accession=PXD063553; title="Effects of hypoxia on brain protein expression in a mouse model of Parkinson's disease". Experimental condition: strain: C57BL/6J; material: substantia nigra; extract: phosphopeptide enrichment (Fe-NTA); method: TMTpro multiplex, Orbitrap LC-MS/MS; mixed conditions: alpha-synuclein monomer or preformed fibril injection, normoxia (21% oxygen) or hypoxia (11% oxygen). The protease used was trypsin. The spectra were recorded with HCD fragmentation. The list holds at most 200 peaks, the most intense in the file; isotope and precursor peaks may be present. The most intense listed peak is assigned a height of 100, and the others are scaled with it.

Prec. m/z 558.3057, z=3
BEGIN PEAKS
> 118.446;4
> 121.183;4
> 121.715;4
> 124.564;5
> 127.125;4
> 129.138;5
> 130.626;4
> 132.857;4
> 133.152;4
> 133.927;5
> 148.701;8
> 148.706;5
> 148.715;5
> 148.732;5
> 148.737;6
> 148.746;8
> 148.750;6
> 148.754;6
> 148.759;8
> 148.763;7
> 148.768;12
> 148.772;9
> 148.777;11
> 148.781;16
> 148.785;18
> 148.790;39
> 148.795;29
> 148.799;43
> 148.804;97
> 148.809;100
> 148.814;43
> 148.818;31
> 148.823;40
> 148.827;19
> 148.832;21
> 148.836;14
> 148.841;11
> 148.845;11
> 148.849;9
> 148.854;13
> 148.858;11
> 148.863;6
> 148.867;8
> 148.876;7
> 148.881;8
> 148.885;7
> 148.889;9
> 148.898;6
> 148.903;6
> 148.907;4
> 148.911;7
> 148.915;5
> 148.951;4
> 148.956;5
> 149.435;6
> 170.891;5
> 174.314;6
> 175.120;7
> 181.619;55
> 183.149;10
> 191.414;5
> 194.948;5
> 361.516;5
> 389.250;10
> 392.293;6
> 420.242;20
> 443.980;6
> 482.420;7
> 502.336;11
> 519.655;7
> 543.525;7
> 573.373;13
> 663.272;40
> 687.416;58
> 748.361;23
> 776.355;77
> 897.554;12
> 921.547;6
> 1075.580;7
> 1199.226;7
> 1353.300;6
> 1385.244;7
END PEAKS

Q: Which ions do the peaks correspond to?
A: {"127.125": "reporter", "129.138": "reporter", "133.152": "reporter", "175.120": "y1", "389.250": "y3", "420.242": "b1", "502.336": "y4", "573.373": "y5", "663.272": "b2", "687.416": "y6", "748.361": "a3", "776.355": "b3", "897.554": "y8"}

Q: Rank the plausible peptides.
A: (tmtpro)-DY(ph)IPLNAILTR
Match probability: 99%

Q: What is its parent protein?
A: Vascular endothelial growth factor receptor 1 (Flt1, P35969), residues 1168 to 1178.